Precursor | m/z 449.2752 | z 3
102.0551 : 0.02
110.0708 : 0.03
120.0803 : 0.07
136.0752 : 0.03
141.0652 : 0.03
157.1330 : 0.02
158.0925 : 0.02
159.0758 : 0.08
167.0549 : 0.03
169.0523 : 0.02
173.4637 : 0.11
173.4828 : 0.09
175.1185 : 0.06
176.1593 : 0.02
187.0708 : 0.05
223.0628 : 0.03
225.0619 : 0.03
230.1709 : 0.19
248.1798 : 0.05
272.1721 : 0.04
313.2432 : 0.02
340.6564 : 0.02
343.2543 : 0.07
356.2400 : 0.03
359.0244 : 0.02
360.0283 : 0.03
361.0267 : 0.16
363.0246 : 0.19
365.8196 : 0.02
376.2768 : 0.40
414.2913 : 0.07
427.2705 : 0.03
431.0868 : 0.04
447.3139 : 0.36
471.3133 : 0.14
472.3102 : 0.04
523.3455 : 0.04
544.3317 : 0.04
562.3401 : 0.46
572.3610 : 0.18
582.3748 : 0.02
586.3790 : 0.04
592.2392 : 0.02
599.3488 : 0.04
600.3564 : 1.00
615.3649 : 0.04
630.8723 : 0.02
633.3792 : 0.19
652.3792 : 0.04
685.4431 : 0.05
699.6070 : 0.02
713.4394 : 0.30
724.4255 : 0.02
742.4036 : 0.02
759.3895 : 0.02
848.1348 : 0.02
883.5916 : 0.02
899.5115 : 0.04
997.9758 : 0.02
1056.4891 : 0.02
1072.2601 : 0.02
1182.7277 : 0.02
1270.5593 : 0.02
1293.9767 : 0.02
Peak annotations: 376.2768 (y(1)) | 447.3139 (y(2)) | 562.3401 (y(3)) | 633.3792 (y(4)) | 343.2543 (b(1)) | 414.2913 (b(2)) | 471.3133 (b(3)) | 600.3564 (b(4)) | 713.4394 (b(5)) | 899.5115 (b(7)) | 544.3317 (y(3)-H2O) | 615.3649 (y(4)-H2O) | 572.3610 (a(4)) | 685.4431 (a(5)) | 159.0758 (internal GE-CO) | 187.0708 (internal GE) | 102.0551 (E immonium) | 230.1709 (whole tag)
Putative peptide: [TMT6plex]-LAGELADAK[TMT6plex] (high)
Chemical formula: C54[13C]8H106N12[15N]2O18; Calculated mass: 1344.8019 Da; Bonds covered: 8 of 8; Measured neutral mass: 1344.804 Da; Stretches of unproven order: none

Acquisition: The sample comes from Chlamydomonas reinhardtii. Recorded for this sample: material: extracellular vesicles from culture medium. Cleaved with trypsin. Note that the data were acquired on Orbitrap Fusion with HCD fragmentation.